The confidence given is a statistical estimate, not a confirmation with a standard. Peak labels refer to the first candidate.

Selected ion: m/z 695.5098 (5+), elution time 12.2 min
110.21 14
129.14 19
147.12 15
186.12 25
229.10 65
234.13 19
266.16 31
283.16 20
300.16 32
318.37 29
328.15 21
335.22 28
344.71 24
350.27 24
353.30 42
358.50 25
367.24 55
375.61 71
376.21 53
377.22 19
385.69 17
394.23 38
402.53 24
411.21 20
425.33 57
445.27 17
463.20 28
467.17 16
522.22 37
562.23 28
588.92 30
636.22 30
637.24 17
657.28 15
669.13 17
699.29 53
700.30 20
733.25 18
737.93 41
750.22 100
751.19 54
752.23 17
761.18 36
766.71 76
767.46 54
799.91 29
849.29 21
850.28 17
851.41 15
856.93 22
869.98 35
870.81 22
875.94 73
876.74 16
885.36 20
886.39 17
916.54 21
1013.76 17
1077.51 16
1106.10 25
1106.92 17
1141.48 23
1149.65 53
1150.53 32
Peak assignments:
147.12 → y1
234.13 → y2
335.22 → y3
463.20 → y4
562.23 → y5
699.29 → y6
350.27 → y6^2
885.36 → y7
916.54 → y16^2
657.28 → y17^3
1013.76 → y18^2
1106.10 → y21^2
737.93 → y21^3
1149.65 → y22^2
766.71 → y22^3
799.91 → y23^3
875.94 → y26^3
266.16 → b2
394.23 → b3
522.22 → b4
636.22 → b5
750.22 → b6
375.61 → b6^2
849.29 → b7
425.33 → b7^2
588.92 → b11^2
129.14 → y1-18
733.25 → b6-17
1077.51 → b10 or y20^2
637.24 → b5+i
700.30 → y6+i
751.19 → b6+i
Rank 1: HQQQNNVGGNVSGGAGHSN[+0.9840]GNNDENTWHVQTSK [0.60]; else HQQQNNVGGNVSGGAGHSNGNN[+0.9840]DENTWHVQTSK [0.10]; else HQQQNNVGGNVSGGAGHSNGN[+0.9840]NDENTWHVQTSK [0.10]; else HQQQNNVGGNVSGGAGHSNGNNDEN[+0.9840]TWHVQTSK [0.10]
The doubt is over which residue is modified.
Source protein: Eukaryotic translation initiation factor 4G1, isoform B (eIF4G1, A8DZ29) | Protein's organism: Drosophila melanogaster | Precursor neutral mass: 3472.513 Da

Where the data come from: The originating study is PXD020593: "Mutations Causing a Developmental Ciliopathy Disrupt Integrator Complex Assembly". Species listed for the study: Drosophila melanogaster and Homo sapiens. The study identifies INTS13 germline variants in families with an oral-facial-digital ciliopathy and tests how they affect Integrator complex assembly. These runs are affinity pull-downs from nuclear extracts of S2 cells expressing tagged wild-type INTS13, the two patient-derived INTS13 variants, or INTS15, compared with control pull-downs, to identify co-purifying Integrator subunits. Protease: trypsin. Data acquired on Orbitrap Fusion. Fragment masses are of low resolution, good to about 0.5 m/z.